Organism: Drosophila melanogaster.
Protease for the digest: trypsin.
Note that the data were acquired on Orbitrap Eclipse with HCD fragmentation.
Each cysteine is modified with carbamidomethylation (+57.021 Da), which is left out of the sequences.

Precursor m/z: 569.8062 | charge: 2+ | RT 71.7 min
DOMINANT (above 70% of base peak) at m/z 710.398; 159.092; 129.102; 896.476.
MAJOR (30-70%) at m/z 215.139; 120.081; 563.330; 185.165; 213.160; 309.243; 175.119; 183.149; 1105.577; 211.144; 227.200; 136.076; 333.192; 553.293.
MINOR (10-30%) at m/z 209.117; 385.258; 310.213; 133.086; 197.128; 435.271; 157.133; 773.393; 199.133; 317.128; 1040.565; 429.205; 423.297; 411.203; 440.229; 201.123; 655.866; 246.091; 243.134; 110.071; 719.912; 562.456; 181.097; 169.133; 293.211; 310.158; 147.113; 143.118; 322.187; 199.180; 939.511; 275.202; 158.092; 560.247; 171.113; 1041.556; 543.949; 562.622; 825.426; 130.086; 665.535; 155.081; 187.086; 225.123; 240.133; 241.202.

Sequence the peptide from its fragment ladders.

A precursor at m/z 569.8062 with charge 2+ means a neutral mass of 1137.598 Da.

Start at 19.018 (water plus a proton) and follow the y series from the C-terminus:
y1 175.119: +156.101 = R
y2 322.187: +147.068 = F
y3 435.271: +113.084 = L/I
y4 563.330: +128.059 = Q
y5 710.398: +147.068 = F
y6 896.476: +186.078 = W
Subtract the last y ion from the whole peptide (MH+): 242.13 = maybe E + L/I, or K + N; order not shown

Partial sequence: [242.13]WFQLFR. Leu and Ile weigh the same, so both are written L.

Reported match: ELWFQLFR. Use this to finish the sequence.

242.13 Da is EL, whose residues add up to 242.127.
The peptide's calculated mass is 1137.597 Da.

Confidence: 0.99
Peak identities: 120.081 = F immonium | 158.092 = y1-NH3 | 159.092 = W immonium | 175.119 = y1 | 215.139 = a2 | 225.123 = b2-H2O | 243.134 = b2 | 322.187 = y2 | 411.203 = b3-H2O | 435.271 = y3 | 440.229 = y6-NH3++ | 563.330 = y4 | 710.398 = y5 | 896.476 = y6